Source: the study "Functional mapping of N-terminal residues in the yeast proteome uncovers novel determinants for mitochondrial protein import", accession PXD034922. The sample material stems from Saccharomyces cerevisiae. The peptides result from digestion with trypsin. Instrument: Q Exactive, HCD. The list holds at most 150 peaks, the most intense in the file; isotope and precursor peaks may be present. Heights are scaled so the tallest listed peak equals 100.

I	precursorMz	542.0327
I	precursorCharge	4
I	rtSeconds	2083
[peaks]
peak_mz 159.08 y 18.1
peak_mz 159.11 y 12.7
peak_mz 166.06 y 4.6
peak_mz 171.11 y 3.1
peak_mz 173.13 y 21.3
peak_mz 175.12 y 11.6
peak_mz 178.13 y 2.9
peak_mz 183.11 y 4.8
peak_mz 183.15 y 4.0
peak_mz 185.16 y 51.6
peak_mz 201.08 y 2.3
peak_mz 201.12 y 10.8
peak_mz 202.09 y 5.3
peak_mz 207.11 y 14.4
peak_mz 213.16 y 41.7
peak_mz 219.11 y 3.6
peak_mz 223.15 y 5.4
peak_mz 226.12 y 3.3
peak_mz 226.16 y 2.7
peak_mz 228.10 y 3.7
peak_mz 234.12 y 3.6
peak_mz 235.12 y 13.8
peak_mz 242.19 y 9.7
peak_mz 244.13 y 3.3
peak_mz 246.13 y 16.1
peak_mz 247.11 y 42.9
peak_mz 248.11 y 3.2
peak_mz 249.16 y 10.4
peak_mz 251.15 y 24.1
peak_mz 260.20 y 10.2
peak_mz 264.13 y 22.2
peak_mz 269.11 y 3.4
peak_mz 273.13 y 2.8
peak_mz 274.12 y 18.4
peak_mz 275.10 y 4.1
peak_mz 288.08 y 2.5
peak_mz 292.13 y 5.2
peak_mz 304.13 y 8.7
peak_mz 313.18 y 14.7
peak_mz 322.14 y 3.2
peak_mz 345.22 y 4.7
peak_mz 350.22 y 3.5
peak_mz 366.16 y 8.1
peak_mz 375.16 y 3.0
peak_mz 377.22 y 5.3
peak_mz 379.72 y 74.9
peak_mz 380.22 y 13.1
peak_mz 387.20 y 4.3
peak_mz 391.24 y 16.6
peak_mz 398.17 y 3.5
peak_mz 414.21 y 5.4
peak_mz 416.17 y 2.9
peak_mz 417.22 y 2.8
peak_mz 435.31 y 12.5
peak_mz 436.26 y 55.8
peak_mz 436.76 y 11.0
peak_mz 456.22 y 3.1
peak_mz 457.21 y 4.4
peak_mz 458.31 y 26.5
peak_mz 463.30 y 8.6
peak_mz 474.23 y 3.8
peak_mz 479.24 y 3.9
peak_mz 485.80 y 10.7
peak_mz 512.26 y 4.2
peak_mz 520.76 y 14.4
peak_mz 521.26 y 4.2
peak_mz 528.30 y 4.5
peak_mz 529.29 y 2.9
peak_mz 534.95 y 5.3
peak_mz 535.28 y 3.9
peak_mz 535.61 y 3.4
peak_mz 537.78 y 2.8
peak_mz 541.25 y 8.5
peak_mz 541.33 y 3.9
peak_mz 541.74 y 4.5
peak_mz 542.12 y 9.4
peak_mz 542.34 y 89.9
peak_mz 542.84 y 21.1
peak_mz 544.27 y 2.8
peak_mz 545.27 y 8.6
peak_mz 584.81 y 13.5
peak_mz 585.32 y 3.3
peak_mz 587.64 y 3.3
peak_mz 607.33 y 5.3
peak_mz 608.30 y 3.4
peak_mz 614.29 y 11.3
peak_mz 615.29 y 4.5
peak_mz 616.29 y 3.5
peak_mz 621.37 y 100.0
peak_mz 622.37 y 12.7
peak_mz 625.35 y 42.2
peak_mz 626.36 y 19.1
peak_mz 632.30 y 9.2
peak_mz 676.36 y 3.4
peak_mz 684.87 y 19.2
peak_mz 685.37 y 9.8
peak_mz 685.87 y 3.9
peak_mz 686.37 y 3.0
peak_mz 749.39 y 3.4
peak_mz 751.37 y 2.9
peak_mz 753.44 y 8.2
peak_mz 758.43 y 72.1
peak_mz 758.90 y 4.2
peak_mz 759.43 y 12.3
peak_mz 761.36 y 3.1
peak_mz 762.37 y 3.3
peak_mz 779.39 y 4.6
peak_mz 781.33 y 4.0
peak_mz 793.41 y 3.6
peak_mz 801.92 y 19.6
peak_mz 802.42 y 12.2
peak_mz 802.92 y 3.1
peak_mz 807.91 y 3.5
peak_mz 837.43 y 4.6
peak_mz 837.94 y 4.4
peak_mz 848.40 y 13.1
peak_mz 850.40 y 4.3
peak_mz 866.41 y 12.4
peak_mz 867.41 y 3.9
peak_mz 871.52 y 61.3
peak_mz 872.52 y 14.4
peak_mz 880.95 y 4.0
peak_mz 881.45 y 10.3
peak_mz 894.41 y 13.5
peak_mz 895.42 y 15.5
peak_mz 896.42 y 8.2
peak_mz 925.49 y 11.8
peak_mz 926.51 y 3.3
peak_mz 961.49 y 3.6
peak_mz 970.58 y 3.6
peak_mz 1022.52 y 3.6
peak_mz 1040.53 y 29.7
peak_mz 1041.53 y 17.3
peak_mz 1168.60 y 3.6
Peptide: QYLSASFSLKN[Deamidated]GDKPHMLK
Confidence: confident, 99%
Alternative assignments: none found
PTMs: deamidation on N11 | Theoretical neutral mass: 2164.0987 Da | Precursor mass error: +1.4 ppm | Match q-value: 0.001 | Protein match: Large ribosomal subunit protein eL6A (RPL6A, Q02326) | Protein's organism: Saccharomyces cerevisiae | Measured neutral mass: 2164.102 Da | Order taken from the database: Q1-Y2, S6-F7, S8-L9, G12-D13, L18-K19
Fragment annotation: 625.35 = y5; 1040.53 = y9; 264.13 = a2; 801.92 = y14(2+); 684.87 = y12(2+); 626.36 = y5 iso1; 274.12 = b2-18; 1041.53 = y9 iso1; 391.24 = y3; 313.18 = y5(2+); 520.76 = y9(2+); 584.81 = y10(2+); 866.41 = b8-18; 802.42 = y14(2+) iso1; 925.49 = y8; 260.20 = y2; 685.37 = y12(2+) iso1; 242.19 = y2-18; 632.30 = b6-18; 304.13 = int(SFS-18); 545.27 = b5-18; 753.44 = y6; 366.16 = int(PHM); 534.95 = y14(3+); 377.22 = y6(2+); 292.13 = b2; 837.43 = y15(2+); 528.30 = y4; 837.94 = y15(2+) iso1; 387.20 = b3-18; 521.26 = y9(2+) iso1; 512.26 = y9-17(2+); 275.10 = b2-17; 880.95 = y16(2+); 685.87 = y12(2+) iso2; 867.41 = b8-18 iso1; 535.28 = y14(3+) iso1; 479.24 = int(PHML); 474.23 = b4-18; 793.41 = y14-17(2+); 1168.60 = y10; 1022.52 = y9-18; 535.61 = y14(3+) iso2; 676.36 = y12-17(2+); 762.37 = b14-17(2+); 322.14 = int(SFS); 802.92 = y14(2+) iso2; 686.37 = y12(2+) iso3; 416.17 = int(KN[Deamidated]GD); 537.78 = prec-17(4+); 288.08 = int(N[Deamidated]GD)